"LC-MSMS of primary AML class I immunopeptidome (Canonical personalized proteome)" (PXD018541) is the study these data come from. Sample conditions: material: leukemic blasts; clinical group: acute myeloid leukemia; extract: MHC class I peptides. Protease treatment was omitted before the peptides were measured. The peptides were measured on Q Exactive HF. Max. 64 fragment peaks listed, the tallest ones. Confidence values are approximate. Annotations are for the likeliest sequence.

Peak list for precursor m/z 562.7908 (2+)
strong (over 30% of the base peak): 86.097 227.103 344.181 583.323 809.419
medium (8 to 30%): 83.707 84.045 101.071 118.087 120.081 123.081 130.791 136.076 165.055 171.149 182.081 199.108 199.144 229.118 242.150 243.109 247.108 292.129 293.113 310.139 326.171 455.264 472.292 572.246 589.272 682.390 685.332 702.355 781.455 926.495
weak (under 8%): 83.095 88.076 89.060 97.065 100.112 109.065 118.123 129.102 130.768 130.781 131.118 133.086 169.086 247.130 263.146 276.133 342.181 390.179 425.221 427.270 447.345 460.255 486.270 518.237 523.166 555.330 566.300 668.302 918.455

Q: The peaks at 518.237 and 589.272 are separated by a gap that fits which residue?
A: The spacing of 71.035 matches alanine (A), whose residue mass is 71.037.

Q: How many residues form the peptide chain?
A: Residues: 9.

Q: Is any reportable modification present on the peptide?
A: Nope.

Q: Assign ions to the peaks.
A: 182.081 = y1 +Y | 310.139 = y2 +Q | 243.109 = b2 +NQ | 390.179 = b3 +F | 518.237 = b4 +Q | 589.272 = b5 +A | 702.355 = b6 +L | 292.129 = y2-H2O | 293.113 = y2-NH3 | 572.246 = b5-NH3 | 685.332 = b6-NH3 | 460.255 = internal-FQAL | 84.045 = imm Q-NH3 | 86.097 = imm L/I | 101.071 = imm Q | 120.081 = imm F | 136.076 = imm Y

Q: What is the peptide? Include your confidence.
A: NQFQALLQY (confidence 0.99)

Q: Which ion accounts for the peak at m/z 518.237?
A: Peak m/z 518.237 -> b4: the first 4 residues (NQFQ), charge 1+.

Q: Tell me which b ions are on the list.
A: b2, b3, b4, b5 and b6.